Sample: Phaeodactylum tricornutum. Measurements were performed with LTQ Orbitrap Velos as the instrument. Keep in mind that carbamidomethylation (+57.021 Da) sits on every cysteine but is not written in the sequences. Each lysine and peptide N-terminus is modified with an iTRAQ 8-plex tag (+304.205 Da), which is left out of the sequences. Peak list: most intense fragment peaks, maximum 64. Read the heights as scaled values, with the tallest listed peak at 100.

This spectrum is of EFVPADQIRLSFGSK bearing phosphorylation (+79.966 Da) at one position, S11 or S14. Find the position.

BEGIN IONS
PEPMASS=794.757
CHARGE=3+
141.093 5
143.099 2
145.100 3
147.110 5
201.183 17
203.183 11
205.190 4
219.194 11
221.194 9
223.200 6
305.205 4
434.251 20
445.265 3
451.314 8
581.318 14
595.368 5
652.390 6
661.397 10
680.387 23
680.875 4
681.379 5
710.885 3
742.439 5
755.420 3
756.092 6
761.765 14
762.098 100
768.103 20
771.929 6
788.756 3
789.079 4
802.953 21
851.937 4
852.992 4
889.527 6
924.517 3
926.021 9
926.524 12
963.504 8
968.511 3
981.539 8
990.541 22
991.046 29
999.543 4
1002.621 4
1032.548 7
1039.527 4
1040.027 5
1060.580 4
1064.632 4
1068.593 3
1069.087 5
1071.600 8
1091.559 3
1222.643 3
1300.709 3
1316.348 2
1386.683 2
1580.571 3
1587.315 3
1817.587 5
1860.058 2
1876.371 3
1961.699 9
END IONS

The site of modification is S11; the peptide is EFVPADQIRLS[Phospho]FGSK. Localization to S11 is in line with y3 at 595.368 and y4 at 742.439; localization to S14 is not.

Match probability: 0.99
Interpreted peaks:
mz,ion
305.21,intact tag
434.25,b1
451.31,y1
581.32,b2
595.37,y3
652.39,a3
661.40,y9-H3PO4++
680.39,b3
680.88,b9++
681.38,b9++ isotope
742.44,y4
762.10,precursor-H3PO4+++
771.93,b11-H3PO4++
788.76,precursor-H2O+++
789.08,precursor-NH3+++
802.95,y12-H3PO4++
851.94,y12++
926.02,y14-H3PO4++
926.52,y14-H3PO4++ isotope
963.50,b6
1091.56,b7